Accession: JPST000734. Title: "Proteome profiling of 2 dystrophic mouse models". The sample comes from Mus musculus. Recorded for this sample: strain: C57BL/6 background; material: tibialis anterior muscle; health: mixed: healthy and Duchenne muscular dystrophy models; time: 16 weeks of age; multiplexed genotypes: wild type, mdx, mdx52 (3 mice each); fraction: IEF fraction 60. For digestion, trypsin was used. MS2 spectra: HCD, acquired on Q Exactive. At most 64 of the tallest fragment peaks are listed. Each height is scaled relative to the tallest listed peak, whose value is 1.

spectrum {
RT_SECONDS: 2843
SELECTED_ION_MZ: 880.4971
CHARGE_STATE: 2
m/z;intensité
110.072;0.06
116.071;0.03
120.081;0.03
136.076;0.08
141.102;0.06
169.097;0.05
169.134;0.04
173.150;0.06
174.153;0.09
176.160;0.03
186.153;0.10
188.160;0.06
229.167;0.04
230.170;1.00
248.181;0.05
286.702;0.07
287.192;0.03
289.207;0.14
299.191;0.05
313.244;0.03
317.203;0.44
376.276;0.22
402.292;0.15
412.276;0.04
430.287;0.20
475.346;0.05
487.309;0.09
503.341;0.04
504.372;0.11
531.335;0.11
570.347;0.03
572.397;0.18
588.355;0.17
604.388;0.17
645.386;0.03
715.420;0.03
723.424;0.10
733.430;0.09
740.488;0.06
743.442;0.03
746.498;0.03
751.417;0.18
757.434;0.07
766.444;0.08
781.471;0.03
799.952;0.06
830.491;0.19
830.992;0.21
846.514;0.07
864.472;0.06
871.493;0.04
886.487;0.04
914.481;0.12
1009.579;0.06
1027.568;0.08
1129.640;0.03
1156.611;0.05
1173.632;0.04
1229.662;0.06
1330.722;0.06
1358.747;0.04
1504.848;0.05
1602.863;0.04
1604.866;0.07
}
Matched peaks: y1 376.276; y2 604.388; y3 733.430; y4 846.514; y5 1009.579; y7 1229.662; y8 1330.722; b1 317.203; b2 430.287; b3 531.335; b4 588.355; b5 751.417; b6 914.481; b7 1027.568; b8 1156.611; y3-H2O 715.420; b2-H2O 412.276; b4-H2O 570.347; a1 289.207; a2 402.292; a3 503.341; a5 723.424; a6 886.487; precursor-H2O^2 871.493; immonium Y 136.076; whole tag 230.170
Candidate: (tmt)-SITGYYLEK(succ)K(tmt)
Confidence: strong, 90%
Lower-ranked matches: none
Formula: C76[13C]8H132N14[15N]2O24
Calculated mass: 1758.9809 Da
Observed mass: 1758.980 Da
Order not fixed by the main ion series: none